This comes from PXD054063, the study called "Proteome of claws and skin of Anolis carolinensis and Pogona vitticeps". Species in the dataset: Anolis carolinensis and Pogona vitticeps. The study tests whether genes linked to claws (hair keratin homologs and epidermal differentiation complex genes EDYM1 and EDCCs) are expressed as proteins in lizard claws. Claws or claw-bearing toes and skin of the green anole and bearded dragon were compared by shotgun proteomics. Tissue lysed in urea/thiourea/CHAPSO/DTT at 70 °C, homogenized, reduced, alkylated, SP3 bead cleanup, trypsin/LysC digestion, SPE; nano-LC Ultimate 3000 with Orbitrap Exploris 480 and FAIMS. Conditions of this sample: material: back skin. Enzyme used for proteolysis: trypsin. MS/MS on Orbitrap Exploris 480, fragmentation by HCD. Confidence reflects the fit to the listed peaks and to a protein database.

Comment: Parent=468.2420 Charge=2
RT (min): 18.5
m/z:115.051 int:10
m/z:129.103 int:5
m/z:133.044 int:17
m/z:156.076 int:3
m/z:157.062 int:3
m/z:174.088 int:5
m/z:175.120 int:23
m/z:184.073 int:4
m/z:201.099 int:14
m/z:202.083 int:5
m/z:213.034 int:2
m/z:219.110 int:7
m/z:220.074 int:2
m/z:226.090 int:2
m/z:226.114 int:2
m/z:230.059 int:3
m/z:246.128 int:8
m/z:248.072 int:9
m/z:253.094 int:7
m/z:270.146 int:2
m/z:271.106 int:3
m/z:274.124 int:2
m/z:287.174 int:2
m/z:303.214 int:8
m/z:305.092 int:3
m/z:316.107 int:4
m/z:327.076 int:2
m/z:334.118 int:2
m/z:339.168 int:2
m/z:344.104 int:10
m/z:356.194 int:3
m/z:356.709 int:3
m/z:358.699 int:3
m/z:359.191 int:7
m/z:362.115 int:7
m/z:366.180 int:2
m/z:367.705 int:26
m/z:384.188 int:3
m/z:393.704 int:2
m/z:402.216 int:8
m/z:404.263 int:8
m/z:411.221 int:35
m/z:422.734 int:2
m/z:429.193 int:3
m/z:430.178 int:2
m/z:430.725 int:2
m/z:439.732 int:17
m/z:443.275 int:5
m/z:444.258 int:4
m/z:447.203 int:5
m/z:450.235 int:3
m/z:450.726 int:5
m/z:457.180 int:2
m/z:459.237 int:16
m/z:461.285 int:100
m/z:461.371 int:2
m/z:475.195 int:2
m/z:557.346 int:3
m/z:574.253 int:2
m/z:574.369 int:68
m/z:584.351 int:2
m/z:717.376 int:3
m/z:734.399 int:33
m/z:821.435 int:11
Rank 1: GGSC[+57.0215]LGTKR (0.99)
Formula: C36H66N14O13S; Calculated mass: 934.4654 Da; Precursor mass error: +4.3 ppm; Matched intensity: 83%; Bond coverage: 8 of 8; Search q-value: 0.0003; Protein's organism: Pogona vitticeps; Measured neutral mass: 934.469 Da
Marked peaks:
- y1, 175.120
- y2, 303.214
- y3, 404.263
- y4, 461.285
- y5, 574.369
- y6, 734.399
- y6^2, 367.705
- y7, 821.435
- y7^2, 411.221
- y8^2, 439.732
- b2, 115.051
- b3, 202.083
- b4, 362.115
- b5, 475.195
- y4-H2O, 443.275
- y4-NH3, 444.258
- y5-NH3, 557.346
- y6-NH3, 717.376
- y6-H2O^2, 358.699
- y6-NH3^2, 359.191
- y7-H2O^2, 402.216
- y8-H2O^2, 430.725
- b3-H2O, 184.073
- b4-H2O, 344.104
- a3, 174.088
- a4, 334.118
- a5, 447.203
- parent-H2O^2, 459.237
- internal SC[+57.0215]-CO, 220.074
- internal SC[+57.0215]-H2O, 230.059
- internal C[+57.0215]L-CO, 246.128
- internal SC[+57.0215], 248.072
- internal C[+57.0215]L, 274.124
- internal GTK, 287.174
- internal GSC[+57.0215], 305.092
- imm. C(cam), 133.044